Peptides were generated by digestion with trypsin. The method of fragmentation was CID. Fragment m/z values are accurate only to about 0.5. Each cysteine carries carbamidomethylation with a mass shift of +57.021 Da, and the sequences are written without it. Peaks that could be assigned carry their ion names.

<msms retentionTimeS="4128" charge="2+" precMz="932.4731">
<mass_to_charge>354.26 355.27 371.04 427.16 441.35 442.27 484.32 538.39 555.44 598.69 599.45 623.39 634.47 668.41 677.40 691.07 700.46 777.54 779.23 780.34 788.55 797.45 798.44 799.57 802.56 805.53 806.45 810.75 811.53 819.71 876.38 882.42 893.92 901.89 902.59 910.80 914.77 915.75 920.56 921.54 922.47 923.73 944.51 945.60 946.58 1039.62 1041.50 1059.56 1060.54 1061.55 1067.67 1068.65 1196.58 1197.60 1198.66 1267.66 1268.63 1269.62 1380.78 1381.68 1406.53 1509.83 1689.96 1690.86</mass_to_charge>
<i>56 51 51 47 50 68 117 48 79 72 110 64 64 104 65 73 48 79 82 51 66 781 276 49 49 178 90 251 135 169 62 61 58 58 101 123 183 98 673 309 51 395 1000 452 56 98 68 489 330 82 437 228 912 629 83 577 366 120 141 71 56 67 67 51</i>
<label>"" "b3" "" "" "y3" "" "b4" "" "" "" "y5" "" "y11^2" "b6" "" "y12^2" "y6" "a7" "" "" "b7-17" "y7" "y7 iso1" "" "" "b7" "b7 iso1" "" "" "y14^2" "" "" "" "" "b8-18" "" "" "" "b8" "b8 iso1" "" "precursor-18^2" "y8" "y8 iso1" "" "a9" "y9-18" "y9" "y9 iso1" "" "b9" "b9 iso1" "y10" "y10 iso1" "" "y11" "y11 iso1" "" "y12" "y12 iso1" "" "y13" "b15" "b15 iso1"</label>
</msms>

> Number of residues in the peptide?
Length: 16 residues.

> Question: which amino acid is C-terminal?
Arginine, written R.

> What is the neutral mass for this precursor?
1862.932 Da; that is (m/z − 1.00728) times 2.

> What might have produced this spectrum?
LIQELAHDFPTGTHER 99%

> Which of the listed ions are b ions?
b3, b4, b6, b7, b8, b9 and b15.

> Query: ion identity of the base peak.
Ion y8 is the peak at m/z 944.51: the last 8 residues (FPTGTHER), charge 1+.

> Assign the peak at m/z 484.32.
It is b4 at m/z 484.32: the first 4 residues (LIQE), charge 1+.